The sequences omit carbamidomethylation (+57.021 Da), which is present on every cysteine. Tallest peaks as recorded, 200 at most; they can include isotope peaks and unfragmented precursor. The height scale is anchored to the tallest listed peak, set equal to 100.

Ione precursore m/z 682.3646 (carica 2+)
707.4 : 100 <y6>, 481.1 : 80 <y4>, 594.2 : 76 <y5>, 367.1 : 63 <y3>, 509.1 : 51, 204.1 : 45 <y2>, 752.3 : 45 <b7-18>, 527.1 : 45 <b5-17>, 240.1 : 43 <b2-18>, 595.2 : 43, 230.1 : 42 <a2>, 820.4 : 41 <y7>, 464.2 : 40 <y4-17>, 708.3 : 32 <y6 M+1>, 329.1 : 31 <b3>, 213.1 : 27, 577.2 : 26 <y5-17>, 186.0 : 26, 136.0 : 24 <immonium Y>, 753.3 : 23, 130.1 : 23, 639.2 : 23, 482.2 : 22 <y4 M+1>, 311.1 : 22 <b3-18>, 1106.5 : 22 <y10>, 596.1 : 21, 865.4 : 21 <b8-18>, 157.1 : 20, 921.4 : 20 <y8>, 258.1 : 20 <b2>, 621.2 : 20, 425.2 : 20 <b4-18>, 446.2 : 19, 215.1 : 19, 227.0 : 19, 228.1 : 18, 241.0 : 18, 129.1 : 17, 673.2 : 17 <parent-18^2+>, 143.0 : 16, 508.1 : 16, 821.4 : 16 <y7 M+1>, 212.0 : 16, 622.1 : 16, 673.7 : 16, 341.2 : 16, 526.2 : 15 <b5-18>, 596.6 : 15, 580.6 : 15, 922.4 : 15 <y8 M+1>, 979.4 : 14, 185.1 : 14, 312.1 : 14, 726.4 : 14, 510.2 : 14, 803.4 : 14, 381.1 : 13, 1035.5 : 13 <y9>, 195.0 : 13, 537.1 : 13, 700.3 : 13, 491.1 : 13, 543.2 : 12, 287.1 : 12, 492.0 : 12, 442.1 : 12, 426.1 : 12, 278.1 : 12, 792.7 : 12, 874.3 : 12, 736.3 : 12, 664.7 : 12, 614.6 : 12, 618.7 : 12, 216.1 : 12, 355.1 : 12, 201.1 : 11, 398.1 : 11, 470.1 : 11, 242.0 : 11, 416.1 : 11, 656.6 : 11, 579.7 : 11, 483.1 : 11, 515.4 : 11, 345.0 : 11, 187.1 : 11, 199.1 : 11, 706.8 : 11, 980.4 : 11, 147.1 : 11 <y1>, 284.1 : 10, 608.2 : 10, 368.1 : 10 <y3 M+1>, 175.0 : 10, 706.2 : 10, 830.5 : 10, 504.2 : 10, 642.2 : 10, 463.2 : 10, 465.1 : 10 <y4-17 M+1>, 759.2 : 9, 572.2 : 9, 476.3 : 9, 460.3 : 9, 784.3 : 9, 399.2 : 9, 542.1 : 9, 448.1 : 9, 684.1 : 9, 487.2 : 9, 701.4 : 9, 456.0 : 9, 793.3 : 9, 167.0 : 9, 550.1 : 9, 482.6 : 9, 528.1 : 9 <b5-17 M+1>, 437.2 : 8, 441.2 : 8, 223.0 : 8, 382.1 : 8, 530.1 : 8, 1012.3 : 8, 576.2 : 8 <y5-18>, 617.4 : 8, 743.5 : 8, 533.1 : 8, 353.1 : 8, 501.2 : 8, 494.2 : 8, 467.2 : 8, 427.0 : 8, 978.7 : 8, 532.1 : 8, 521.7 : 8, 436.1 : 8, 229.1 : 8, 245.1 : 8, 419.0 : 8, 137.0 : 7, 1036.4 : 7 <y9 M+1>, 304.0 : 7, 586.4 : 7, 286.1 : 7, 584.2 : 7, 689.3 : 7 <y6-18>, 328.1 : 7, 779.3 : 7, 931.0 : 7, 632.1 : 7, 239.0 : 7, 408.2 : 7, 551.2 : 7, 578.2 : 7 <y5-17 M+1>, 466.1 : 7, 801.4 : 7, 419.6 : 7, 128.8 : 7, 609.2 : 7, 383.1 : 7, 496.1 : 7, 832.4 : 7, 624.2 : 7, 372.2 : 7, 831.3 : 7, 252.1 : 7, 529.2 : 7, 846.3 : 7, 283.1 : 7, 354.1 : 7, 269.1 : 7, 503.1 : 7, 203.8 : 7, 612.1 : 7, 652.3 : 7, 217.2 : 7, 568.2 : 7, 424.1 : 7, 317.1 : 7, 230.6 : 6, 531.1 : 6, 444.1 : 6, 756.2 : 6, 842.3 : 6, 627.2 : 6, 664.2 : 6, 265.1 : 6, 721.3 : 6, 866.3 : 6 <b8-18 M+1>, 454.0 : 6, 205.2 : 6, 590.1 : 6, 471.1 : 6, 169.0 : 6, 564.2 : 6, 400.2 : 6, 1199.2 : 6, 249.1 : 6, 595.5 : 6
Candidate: QEANTILLNYGK
Match probability: 0.99
Formula: C60H98N16O20 | Calculated mass: 1362.7143 Da | Error: +0.2 ppm | Backbone bonds with an ion: 10 of 11 | Source protein: Fungal lipase-type domain-containing protein (Tery_3825, Q10Y05) | Taxon: Trichodesmium erythraeum | Stretches of unproven order: Q1-E2

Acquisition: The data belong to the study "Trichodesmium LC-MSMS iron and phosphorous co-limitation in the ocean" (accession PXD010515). The sample was obtained from Trichodesmium erythraeum IMS101. Conditions of this sample: strain: IMS101. Proteins were digested with trypsin. Instrument: Orbitrap Fusion. The fragment scans are low resolution (about ±0.5 m/z).